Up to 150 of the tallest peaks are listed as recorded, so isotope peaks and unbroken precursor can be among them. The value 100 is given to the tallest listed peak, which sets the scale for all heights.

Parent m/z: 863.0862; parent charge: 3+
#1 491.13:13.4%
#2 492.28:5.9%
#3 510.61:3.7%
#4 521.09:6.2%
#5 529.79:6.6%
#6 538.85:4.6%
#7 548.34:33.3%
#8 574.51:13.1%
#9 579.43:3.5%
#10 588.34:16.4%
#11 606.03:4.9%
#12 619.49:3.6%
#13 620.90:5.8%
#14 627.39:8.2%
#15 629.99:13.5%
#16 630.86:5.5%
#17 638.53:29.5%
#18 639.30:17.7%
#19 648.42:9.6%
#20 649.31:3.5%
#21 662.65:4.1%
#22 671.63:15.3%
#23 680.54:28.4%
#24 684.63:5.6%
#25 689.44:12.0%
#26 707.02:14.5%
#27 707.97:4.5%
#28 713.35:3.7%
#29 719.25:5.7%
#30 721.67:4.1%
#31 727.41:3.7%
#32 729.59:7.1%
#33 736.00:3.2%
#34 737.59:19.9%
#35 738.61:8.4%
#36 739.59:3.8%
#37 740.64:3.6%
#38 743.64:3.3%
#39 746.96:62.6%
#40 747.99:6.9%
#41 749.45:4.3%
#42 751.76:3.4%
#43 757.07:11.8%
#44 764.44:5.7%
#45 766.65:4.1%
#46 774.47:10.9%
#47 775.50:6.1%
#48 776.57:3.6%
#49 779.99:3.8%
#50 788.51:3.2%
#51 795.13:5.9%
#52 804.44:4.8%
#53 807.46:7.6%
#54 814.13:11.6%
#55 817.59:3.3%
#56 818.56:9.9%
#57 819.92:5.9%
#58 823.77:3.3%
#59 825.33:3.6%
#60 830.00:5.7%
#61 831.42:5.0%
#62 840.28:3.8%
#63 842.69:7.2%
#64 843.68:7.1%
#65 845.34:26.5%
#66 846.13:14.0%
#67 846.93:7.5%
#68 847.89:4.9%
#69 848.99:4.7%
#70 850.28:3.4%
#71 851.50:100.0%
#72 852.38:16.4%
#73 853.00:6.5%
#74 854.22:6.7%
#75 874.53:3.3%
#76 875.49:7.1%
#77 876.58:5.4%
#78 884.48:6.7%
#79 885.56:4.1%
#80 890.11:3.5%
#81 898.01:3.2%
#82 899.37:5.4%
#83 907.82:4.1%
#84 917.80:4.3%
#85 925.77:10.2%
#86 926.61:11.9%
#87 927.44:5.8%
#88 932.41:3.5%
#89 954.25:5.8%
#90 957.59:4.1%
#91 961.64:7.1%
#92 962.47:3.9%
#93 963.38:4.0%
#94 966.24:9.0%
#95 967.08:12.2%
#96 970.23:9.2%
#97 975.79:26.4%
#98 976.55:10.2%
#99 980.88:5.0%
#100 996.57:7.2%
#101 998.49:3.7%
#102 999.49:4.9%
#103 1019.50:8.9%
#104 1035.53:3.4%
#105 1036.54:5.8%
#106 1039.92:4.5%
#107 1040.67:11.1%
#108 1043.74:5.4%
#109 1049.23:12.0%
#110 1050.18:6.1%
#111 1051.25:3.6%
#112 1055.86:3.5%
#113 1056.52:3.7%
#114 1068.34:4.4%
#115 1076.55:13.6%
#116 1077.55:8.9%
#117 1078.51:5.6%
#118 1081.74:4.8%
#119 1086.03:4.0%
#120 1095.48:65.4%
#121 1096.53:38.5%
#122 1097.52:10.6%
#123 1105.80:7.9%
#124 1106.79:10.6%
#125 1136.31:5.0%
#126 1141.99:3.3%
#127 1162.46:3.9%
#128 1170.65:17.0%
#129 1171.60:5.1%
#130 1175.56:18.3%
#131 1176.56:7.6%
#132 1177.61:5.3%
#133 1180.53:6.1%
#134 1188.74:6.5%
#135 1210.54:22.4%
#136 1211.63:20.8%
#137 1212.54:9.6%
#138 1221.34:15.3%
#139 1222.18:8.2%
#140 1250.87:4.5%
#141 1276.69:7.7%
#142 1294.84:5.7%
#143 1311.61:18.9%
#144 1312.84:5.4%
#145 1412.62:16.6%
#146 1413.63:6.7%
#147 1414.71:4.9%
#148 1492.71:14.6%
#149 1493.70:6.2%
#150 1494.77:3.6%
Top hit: RGDGQLFTGSGVTTDPNFVFNETK
Posterior probability: 99%
Modifications: none | Elemental formula: C113H171N31O39 | Monoisotopic mass: 2586.2350 Da | Error: +0.7 ppm | Bonds covered: 16 of 23 | Stretches of unproven order: R1-L6, F18-V19, N21-E22
Fragment matches: 491.13 y4, 492.28 y4 isotope, 548.34 y9 2+, 588.34 b12 2+, 627.39 b6, 629.99 b13-H2O 2+, 680.54 b14-H2O 2+, 689.44 b14 2+, 707.02 y12 2+, 746.96 b15 2+, 774.47 b7, 775.50 b7 isotope, 875.49 b8, 884.48 y7, 885.56 y7 isotope, 932.41 b9, 975.79 b19 2+, 998.49 y8, 1019.50 b10, 1049.23 b20 2+, 1076.55 b11, 1095.48 y9, 1096.53 y9 isotope, 1170.65 b22 2+, 1175.56 b12, 1176.56 b12 isotope, 1210.54 y10, 1211.63 y10 isotope, 1221.34 b23 2+, 1276.69 b13, 1311.61 y11, 1412.62 y12, 1413.63 y12 isotope, 1492.71 b15

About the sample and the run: Species listed for the study: Bathymodiolus thermophilus and Bathymodiolus azoricus. Sample details: material: gill tissue. Peptides were generated by digestion with trypsin. The fragment scans are low resolution (about ±0.5 m/z).